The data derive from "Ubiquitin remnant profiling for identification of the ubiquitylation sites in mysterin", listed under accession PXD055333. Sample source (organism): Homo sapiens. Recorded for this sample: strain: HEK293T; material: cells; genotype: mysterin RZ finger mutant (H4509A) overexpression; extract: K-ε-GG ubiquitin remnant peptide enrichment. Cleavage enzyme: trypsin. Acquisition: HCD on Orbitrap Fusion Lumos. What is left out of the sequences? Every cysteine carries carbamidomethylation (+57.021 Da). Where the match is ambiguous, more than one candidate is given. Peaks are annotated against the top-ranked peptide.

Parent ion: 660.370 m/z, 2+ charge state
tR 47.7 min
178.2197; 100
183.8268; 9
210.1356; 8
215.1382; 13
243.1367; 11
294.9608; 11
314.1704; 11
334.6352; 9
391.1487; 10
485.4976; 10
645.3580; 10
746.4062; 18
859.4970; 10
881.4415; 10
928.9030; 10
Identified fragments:
645.3580 → y4
746.4062 → y5 +T
859.4970 → y6 +L
243.1367 → b2 +LE
314.1704 → b3 +A
215.1382 → a2
Potential peptides:
#1 LEAFLTQK(gg)QK | very likely
Modified residues: a diglycine remnant of ubiquitin on K8 | Chemical formula: C59H98N16O18 | Monoisotopic mass: 1318.7245 Da | Protein match: Dual specificity mitogen-activated protein kinase kinase 1 (MAP2K1, Q02750) | Precursor neutral mass: 1318.725 Da | Residues the ladder does not order: L1-E2, Q7-K10